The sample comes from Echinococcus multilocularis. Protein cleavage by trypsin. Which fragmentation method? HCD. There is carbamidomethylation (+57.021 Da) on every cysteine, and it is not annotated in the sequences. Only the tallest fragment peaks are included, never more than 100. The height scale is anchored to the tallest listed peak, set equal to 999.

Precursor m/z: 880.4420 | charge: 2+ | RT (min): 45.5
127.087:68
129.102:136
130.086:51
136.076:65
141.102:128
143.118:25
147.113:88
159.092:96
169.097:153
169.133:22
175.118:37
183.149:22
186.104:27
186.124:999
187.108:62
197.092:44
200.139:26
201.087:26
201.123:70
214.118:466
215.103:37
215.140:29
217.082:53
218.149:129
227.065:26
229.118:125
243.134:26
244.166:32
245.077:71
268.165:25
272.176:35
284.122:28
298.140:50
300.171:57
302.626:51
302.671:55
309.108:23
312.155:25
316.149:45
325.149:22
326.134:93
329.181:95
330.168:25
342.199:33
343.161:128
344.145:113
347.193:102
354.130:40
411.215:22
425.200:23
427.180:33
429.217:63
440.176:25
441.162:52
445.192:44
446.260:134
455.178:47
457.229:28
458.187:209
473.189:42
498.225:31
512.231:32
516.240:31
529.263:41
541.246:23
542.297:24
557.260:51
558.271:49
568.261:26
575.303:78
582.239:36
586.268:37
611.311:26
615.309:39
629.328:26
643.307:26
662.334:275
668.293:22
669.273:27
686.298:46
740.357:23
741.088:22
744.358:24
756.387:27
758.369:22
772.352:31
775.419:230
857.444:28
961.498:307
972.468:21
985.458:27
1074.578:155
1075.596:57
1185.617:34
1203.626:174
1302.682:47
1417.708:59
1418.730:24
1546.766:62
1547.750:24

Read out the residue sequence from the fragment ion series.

In neutral form, the 2+ precursor at m/z 880.4420 has a mass of 1758.869 Da.

Take water plus a proton (19.018) as the start and read the y series from the C-terminus:
y1 147.113: +128.095 = K
y2 218.149: +71.036 = A
y3 347.193: +129.044 = E
y4 446.260: +99.067 = V
y5 575.303: +129.043 = E
y6 662.334: +87.031 = S
y7 775.419: +113.085 = L/I
y8 961.498: +186.079 = W
y9 1074.578: +113.080 = L/I
y10 1203.626: +129.048 = E
y11 1302.682: +99.056 = V
y12 1417.708: +115.026 = D
y13 1546.766: +129.058 = E
Subtract the last y ion from the whole peptide (MH+): 213.11 = a gap, perhaps G + R, or N + V

b series from the N-terminal end, starting value H+ (1.007):
b2 214.118: +213.111 = a gap, perhaps G + R, or N + V
b3 343.161: +129.043 = E
b4 458.187: +115.026 = D
b5 557.260: +99.073 = V
b6 686.298: +129.038 = E
b8 985.458: +299.160 = a gap, perhaps L/I + W

Putting the steps together: <213.111>EDVELWLSEVEAK. This is not a full sequence. I and L are not distinguished.

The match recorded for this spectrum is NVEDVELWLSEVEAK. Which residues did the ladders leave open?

NV weighs 213.111, for the gap of 213.111.
Its calculated mass is 1758.868 Da, and the precursor gives 1758.869.

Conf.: confident, 99%
Assigned peaks:
  147.11 y1+
  218.15 y2+
  347.19 y3+
  446.26 y4+
  575.30 y5+
  662.33 y6+
  775.42 y7+
  961.50 y8+
  1074.58 y9+
  1203.63 y10+
  1302.68 y11+
  1417.71 y12+
  1546.77 y13+
  214.12 b2+
  343.16 b3+
  458.19 b4+
  557.26 b5+
  686.30 b6+
  985.46 b8+
  129.10 y1-H2O+
  130.09 y1-NH3+
  200.14 y2-H2O+
  201.12 y2-NH3+
  329.18 y3-H2O+
  330.17 y3-NH3+
  558.27 y5-NH3+
  1185.62 y10-H2O+
  197.09 b2-NH3+
  325.15 b3-H2O+
  326.13 b3-NH3+
  440.18 b4-H2O+
  441.16 b4-NH3+
  668.29 b6-H2O+
  669.27 b6-NH3+
  186.12 a2+
  529.26 a5+
  187.11 int DV-CO
  201.09 int EA
  215.10 int DV
  215.14 int EL-CO
  217.08 int SE
  227.07 int ED-H2O
  229.12 int VE
  243.13 int EL
  245.08 int ED
  272.18 int LW-CO
  298.14 int SEV-H2O
  300.17 int LW
  316.15 int SEV
  342.20 int VEL
  344.15 int VED
  445.19 int SEVE
  457.23 int DVEL
  473.19 int EDVE
  542.30 int ELWL
  159.09 W immonium